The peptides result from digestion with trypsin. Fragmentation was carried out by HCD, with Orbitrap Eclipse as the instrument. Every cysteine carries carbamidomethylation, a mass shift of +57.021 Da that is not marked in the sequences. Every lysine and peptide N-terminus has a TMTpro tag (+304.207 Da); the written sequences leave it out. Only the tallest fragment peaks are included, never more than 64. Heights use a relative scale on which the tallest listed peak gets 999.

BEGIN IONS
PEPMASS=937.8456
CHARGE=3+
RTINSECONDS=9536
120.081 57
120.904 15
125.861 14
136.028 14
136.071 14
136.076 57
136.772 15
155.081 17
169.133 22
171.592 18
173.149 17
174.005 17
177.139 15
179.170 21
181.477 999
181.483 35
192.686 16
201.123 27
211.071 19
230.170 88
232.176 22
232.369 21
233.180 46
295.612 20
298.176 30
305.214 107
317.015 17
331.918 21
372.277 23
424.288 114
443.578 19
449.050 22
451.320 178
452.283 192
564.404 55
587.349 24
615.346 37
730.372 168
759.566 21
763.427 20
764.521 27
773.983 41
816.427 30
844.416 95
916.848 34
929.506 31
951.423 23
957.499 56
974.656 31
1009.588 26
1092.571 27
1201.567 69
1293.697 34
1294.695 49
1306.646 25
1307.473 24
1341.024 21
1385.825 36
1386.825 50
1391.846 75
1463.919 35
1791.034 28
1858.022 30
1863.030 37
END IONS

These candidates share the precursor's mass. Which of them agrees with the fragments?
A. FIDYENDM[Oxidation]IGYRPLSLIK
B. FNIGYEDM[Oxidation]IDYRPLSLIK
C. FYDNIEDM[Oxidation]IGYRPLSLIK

(C)
Count of matched b and y ions: 7 for A, 5 for B and 11 for C.

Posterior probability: 99%
Matched peaks: 451.320 = y1 +K, 564.404 = y2 +I, 764.521 = y4 +SL, 974.656 = y6 +PL, 1463.919 = y10, 452.283 = b1 +F, 615.346 = b2 +Y, 730.372 = b3 +D, 844.416 = b4 +N, 957.499 = b5 +I, 1201.567 = b7 +ED, 1791.034 = y13-CH4SO, 424.288 = a1, 587.349 = a2, 929.506 = a5, 298.176 = internal-PLS, 120.081 = imm(F), 136.076 = imm(Y), 305.214 = cleaved tag